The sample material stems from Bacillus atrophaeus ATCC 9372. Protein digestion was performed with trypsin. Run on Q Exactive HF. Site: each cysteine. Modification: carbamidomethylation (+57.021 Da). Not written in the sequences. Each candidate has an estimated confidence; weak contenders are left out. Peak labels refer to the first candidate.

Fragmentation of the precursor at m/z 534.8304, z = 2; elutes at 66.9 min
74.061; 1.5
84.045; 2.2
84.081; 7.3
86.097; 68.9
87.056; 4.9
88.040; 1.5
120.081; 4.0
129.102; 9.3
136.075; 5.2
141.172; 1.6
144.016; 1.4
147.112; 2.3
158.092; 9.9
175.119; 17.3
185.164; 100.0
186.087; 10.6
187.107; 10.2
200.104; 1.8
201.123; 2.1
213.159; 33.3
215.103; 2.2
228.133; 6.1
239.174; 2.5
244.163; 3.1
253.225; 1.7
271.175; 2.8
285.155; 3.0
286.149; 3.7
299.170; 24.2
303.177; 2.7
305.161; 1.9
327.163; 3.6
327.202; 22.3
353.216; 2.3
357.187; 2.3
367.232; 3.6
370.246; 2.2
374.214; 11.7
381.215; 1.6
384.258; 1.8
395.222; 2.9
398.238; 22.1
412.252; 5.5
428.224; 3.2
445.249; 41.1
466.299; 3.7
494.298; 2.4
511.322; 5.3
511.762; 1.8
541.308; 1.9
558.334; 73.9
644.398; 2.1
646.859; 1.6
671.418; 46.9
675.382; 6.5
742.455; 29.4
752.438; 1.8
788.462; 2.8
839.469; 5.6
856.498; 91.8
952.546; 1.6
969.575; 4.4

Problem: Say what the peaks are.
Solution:
175.119 y1
303.177 y2
374.214 y3
445.249 y4
558.334 y5
671.418 y6
742.455 y7
856.498 y8
969.575 y9
213.159 b2
327.202 b3
398.238 b4
511.322 b5
158.092 y1-NH3
286.149 y2-NH3
357.187 y3-NH3
428.224 y4-NH3
541.308 y5-NH3
839.469 y8-NH3
381.215 b4-NH3
494.298 b5-NH3
185.164 a2
370.246 a4
186.087 internal-NA
200.104 internal-AQ
228.133 internal-IN
299.170 internal-INA
412.252 internal-INAL
84.045 imm Q-NH3
86.097 imm L/I
87.056 imm N

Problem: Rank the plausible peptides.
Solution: VINALIAAQR (prob. 99%)

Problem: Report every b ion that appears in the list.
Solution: b2, b3, b4 and b5.

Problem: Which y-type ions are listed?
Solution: y1, y2, y3, y4, y5, y6, y7, y8 and y9.

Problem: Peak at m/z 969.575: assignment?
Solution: The ion observed at m/z 969.575 is y9. It represents the last 9 residues (INALIAAQR), charge 1+.

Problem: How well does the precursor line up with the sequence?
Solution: Calculated m/z 534.8298 implies an error of +1.0 ppm.